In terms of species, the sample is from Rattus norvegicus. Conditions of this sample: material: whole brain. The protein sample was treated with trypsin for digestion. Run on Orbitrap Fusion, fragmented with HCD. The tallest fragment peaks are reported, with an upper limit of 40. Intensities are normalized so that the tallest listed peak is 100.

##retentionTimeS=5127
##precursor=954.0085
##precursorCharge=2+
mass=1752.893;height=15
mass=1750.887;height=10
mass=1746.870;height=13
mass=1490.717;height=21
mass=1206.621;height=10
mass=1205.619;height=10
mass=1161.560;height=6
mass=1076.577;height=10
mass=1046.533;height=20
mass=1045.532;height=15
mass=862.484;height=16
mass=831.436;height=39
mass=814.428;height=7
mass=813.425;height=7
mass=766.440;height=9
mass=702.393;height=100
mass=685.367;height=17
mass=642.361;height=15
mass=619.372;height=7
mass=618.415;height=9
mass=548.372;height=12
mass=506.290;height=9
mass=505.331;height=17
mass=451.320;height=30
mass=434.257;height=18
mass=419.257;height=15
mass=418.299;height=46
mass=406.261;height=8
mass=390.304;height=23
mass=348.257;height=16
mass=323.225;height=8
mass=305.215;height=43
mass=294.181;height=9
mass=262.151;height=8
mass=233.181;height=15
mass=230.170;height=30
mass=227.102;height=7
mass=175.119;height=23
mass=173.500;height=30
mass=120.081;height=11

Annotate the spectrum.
{"y1": 175.119, "y2": 262.151, "y6": 702.393, "y7": 831.436, "y9": 1045.532, "b1": 418.299, "b2": 505.331, "b3": 618.415, "b5": 862.484, "b7": 1076.577, "b8": 1205.619, "y6-17": 685.367, "y7-18": 813.425, "a1": 390.304, "int(EP)": 227.102, "int(PPV)": 294.181, "Imm-F": 120.081, "tag ion": 305.215, "y7-18+i": 814.428, "y9+i": 1046.533, "b8+i": 1206.621}

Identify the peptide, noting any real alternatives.
[TMTpro]-ISIEDVDEPPVFSR
Probability correct: 99%

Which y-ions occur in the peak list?
y1, y2, y6, y7 and y9.